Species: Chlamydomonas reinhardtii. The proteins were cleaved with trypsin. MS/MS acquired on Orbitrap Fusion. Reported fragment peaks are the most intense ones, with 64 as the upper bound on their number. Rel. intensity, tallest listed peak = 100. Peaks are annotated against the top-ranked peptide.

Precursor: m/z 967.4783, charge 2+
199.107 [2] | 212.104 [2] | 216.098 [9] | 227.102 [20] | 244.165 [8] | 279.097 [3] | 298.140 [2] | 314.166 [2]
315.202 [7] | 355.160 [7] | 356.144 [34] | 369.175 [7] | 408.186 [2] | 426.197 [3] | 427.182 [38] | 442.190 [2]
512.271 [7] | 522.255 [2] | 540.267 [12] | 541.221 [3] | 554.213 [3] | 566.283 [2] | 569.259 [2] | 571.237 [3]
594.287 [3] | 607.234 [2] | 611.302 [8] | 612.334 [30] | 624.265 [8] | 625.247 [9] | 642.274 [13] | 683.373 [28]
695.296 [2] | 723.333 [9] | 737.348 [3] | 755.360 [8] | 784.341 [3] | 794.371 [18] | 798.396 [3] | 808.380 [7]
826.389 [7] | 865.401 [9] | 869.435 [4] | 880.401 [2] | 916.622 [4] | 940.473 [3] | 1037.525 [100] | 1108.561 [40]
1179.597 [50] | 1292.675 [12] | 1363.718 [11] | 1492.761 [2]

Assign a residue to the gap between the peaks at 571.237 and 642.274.
Difference 71.037, in line with alanine (A) (residue mass 71.037).

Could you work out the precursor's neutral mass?
1932.942 Da, calculated as (m/z − 1.00728) × 2.

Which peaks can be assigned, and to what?
1037.525 y11, 1179.597 y13, 1108.561 y12, 427.182 int. PEEA, 356.144 int. PEE, 612.334 y6, 683.373 y7, 227.102 int. PE, 642.274 b6, 1292.675 y14, 540.267 int. PEEAI, 1363.718 y15, 625.247 b6-NH3, 216.098 b2, 244.165 y2, 755.360 b7, 611.302 int. PEEAIA, 624.265 b6-H2O, 369.175 int. APAE, 826.389 b8, 315.202 y3, 355.160 int. PAAD, 808.380 b8-H2O, 869.435 y9, 426.197 int. PAADA, 798.396 y8, 737.348 b7-H2O, 571.237 b5, 554.213 b5-NH3, 940.473 y10, 1492.761 y16, 880.401 b9-NH3, 199.107 int. PE-CO, 212.104 int. NP, 442.190 b4, 298.140 int. PAE

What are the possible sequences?
TNPEEAIAAPAADAPAEAPK 99%

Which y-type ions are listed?
y2, y3, y6, y7, y8, y9, y10, y11, y12, y13, y14, y15 and y16.

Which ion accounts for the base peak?
mz=1037.525; ion=y11; description=the last 11 residues (PAADAPAEAPK), charge 1+

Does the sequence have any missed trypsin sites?
It has none.

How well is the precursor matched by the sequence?
Referenced to the computed m/z of 967.4787, the error is -0.4 ppm.